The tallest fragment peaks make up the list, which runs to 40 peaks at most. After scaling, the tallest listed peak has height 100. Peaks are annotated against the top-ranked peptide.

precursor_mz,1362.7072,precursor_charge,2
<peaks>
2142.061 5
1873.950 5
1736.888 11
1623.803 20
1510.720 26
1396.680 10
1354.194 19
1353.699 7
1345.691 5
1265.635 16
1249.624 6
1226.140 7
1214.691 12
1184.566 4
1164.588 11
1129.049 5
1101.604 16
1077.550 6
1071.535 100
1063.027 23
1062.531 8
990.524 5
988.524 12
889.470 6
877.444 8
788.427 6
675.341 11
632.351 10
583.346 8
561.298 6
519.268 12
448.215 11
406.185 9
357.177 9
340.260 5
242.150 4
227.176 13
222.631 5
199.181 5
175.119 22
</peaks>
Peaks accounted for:
175.119: y1
199.181: a2
227.176: b2
242.150: LQ internal
340.260: b3
357.177: LQD internal
406.185: PGNH internal
448.215: y4
519.268: PGNHL internal
561.298: y5
583.346: b5
632.351: PGNHLI internal
675.341: y6
788.427: y7
889.470: y8
988.524: b9
990.524: y9
1062.531: y20-H2O(2+)
1063.027: y20-NH3(2+)
1071.535: y20(2+)
1077.550: y10
1101.604: b10
1129.049: y21(2+)
1164.588: y11
1184.566: y22-NH3(2+)
1214.691: b11
1249.624: y23(2+)
1265.635: y12
1353.699: precursor-H2O(2+)
1354.194: precursor-NH3(2+)
1396.680: y13
1510.720: y14
1623.803: y15
1736.888: y16
1873.950: y17
2142.061: y20
Proposed sequence: LLLQDPGNHLINMTSSTTLNLSADR
Estimated confidence: secure
Lower-ranked matches: none found
Intensity explained: 95% | Observed mass: 2723.400 Da | Order taken from the database: P6-N8, S22-D24

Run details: Derived from Homo sapiens. Proteolysis was carried out with trypsin. The technique used to fragment the peptides was HCD.